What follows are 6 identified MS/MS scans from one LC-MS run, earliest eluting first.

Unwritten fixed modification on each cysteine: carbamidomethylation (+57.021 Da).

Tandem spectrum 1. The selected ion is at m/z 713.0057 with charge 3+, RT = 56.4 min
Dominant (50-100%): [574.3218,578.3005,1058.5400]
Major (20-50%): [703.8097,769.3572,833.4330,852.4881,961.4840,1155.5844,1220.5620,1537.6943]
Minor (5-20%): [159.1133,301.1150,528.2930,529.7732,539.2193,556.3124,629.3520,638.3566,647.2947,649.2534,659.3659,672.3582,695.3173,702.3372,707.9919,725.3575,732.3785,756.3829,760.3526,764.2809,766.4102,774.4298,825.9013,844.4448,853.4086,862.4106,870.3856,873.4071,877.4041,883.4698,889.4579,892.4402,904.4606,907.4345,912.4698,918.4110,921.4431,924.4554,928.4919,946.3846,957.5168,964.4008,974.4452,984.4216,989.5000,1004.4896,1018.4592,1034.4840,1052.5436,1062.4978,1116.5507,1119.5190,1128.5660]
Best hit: SVDGQLPGYTDDDTVPKDSK [0.90]
Mods: none; Elemental formula: C90H141N23O37; Error: +4.4 ppm; Backbone bonds with an ion: 8 of 19; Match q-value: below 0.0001
Fragment matches:
- 574.3218: y5
- 774.4298: y7 +TV
- 889.4579: y8 +D
- 1004.4896: y9 +D
- 1119.5190: y10 +D
- 1220.5620: y11 +T
- 1537.6943: y14 +PGY
- 769.3572: y14 2+
- 825.9013: y15 2+ +L
- 556.3124: y5-H2O
- 760.3526: y14-H2O 2+
- 159.1133: a2
- 301.1150: internal-DGQ

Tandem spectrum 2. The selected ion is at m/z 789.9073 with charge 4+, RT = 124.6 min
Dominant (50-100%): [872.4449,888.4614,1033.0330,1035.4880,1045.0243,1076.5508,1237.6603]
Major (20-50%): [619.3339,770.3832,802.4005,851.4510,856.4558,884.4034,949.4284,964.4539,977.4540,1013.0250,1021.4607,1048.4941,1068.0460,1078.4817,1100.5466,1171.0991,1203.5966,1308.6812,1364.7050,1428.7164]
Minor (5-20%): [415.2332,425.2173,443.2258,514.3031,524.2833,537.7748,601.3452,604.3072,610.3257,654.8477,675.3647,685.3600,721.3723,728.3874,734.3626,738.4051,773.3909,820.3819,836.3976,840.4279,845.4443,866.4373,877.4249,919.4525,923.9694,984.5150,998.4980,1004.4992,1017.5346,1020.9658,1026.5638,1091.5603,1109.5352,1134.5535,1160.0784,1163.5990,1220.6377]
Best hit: GASGGLVPLSTQGGQAPHLGSGAASM(+15.99)LHQLQGR [0.90]
Mods: oxidation on M26; Elemental formula: C132H218N44O44S; Error: +3.4 ppm; Backbone bonds with an ion: 10 of 32; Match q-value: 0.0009
Fragment matches:
- 601.3452: y5
- 738.4051: y6 +H
- 1428.7164: y14
- 888.4614: y17 2+ +PHL
- 923.9694: y18 2+ +A
- 1045.0243: y21 2+ +GGQ
- 773.3909: y23 3+ +TQ
- 802.4005: y24 3+ +S
- 872.4449: y26 3+ +PL
- 443.2258: b6
- 721.3723: y6-NH3
- 1013.0250: y21-CH4SO 2+
- 1100.5466: y22-NH3 2+
- 425.2173: b6-H2O
- 524.2833: b7-H2O
- 1364.7050: b16-NH3
- 856.4558: b19-NH3 2+
- 415.2332: a6

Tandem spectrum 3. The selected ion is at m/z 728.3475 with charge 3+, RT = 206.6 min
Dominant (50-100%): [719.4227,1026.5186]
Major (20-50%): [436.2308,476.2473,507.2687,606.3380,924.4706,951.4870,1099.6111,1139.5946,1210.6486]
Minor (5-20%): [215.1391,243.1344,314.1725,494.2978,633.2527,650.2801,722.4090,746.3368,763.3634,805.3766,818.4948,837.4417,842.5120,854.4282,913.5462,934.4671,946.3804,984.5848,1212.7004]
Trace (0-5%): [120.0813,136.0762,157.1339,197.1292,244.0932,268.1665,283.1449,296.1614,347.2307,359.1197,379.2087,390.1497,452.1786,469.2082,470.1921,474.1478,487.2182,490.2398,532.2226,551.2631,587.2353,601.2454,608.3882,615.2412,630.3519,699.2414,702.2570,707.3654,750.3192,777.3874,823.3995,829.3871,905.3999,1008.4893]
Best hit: DGSLNYIDENDEVLVAGFGR [0.90]
Mods: none; Elemental formula: C94H143N25O35; Error: +1.3 ppm; Backbone bonds with an ion: 9 of 19; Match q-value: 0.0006; Organism: Toxoplasma gondii
Fragment matches:
- 379.2087: y3 +FGR
- 436.2308: y4 +G
- 507.2687: y5 +A
- 606.3380: y6 +V
- 719.4227: y7 +L
- 818.4948: y8 +V
- 487.2182: b5
- 650.2801: b6 +Y
- 763.3634: b7 +I
- 490.2398: y5-NH3
- 469.2082: b5-H2O
- 470.1921: b5-NH3
- 633.2527: b6-NH3
- 746.3368: b7-NH3
- 359.1197: internal-DEN
- 474.1478: internal-DEND
- 120.0813: imm(F)
- 136.0762: imm(Y)

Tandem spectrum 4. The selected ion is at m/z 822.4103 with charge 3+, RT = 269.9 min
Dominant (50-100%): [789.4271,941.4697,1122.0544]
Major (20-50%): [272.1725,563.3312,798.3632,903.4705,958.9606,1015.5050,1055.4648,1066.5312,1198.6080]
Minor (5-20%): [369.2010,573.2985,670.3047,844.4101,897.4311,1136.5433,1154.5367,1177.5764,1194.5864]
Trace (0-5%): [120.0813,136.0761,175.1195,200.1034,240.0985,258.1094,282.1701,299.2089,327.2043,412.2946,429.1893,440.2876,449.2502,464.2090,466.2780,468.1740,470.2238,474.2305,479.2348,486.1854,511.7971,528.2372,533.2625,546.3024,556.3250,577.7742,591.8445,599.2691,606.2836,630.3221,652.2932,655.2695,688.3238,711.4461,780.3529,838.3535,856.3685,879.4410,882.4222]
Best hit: EQPGDSELAQVLGSLPGVDVSDPR [0.99]
Mods: none; Elemental formula: C104H169N29O40; Error: +0.4 ppm; Backbone bonds with an ion: 12 of 23; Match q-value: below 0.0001; Organism: Toxoplasma gondii
Fragment matches:
- 175.1195: y1 +R
- 272.1725: y2 +P
- 474.2305: y4 +SD
- 573.2985: y5 +V
- 688.3238: y6 +D
- 844.4101: y8 +GV
- 941.4697: y9 +P
- 1198.6080: y12 +GSL
- 258.1094: b2 +EQ
- 856.3685: b8
- 1055.4648: b10 +AQ
- 1154.5367: b11 +V
- 240.0985: b2-H2O
- 838.3535: b8-H2O
- 486.1854: internal-PGDSE
- 599.2691: internal-PGDSEL

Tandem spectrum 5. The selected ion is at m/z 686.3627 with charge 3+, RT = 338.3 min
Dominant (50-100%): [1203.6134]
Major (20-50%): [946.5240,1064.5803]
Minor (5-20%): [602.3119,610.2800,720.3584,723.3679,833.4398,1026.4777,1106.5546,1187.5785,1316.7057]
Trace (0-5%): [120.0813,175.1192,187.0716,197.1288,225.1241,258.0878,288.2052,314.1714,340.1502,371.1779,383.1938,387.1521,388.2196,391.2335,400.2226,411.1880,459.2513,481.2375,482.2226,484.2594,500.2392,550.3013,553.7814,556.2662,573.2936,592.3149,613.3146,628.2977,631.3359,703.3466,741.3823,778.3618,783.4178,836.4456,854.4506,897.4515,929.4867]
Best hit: QLDAAELLPCLIFNFHR [0.99]
Mods: only the fixed ones; Elemental formula: C94H145N25O25S; Error: +4.8 ppm; Backbone bonds with an ion: 10 of 16; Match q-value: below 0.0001
Fragment matches:
- 175.1192: y1 +R
- 459.2513: y3 +FH
- 573.2936: y4 +N
- 720.3584: y5 +F
- 833.4398: y6 +I
- 946.5240: y7 +L
- 1106.5546: y8 +C
- 553.7814: y8 2+
- 1203.6134: y9 +P
- 602.3119: y9 2+
- 1316.7057: y10 +L
- 628.2977: b6
- 741.3823: b7 +L
- 854.4506: b8 +L
- 556.2662: y4-NH3
- 929.4867: y7-NH3
- 225.1241: b2-NH3
- 340.1502: b3-NH3
- 411.1880: b4-NH3
- 481.2375: b5-H2O
- 482.2226: b5-NH3
- 610.2800: b6-H2O
- 723.3679: b7-H2O
- 836.4456: b8-H2O
- 187.0716: internal-DA
- 314.1714: internal-AEL
- 371.1779: internal-LPC
- 387.1521: internal-DAAE
- 484.2594: internal-LLPC
- 120.0813: imm(F)

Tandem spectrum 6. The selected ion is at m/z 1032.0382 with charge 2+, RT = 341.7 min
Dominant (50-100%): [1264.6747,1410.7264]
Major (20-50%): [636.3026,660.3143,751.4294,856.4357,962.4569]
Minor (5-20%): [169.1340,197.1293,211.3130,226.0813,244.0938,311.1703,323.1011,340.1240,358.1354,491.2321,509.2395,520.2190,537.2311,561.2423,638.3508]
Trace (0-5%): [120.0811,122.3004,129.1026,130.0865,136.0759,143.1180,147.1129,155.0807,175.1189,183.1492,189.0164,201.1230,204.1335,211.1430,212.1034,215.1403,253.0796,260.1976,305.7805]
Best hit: ENNPVVFFEHVLTYNIK [0.90]
Mods: none; Elemental formula: C97H143N23O27; Error: +4.6 ppm; Backbone bonds with an ion: 7 of 16; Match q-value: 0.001; Organism: Toxoplasma gondii
Fragment matches:
- 147.1129: y1 +K
- 260.1976: y2 +I
- 638.3508: y5 +TYN
- 751.4294: y6 +L
- 1410.7264: y11
- 244.0938: b2 +EN
- 358.1354: b3 +N
- 129.1026: y1-H2O
- 130.0865: y1-NH3
- 226.0813: b2-H2O
- 340.1240: b3-H2O
- 537.2311: b5-NH3
- 636.3026: b6-NH3
- 169.1340: internal-PV-CO
- 197.1293: internal-PV
- 212.1034: internal-NP
- 215.1403: internal-LT
- 311.1703: internal-NPV
- 561.2423: internal-FFEH
- 120.0811: imm(F)
- 136.0759: imm(Y)

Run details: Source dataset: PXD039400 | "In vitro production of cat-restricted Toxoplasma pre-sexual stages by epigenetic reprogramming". Species in the dataset: Homo sapiens and Toxoplasma gondii RH. Sample details: strain: RH AP2XII-1 mAID / AP2XI-2 mAID; material: infected human foreskin fibroblast cells; genotype: AP2XII-1 and AP2XI-2 conditional double knockdown (auxin-inducible degron); treatment: indole-3-acetic acid (AP2 depletion); time: 48 h; medium: DMEM with 10% fetal bovine serum. The digesting enzyme was trypsin. Note that the instrument was Q Exactive HF.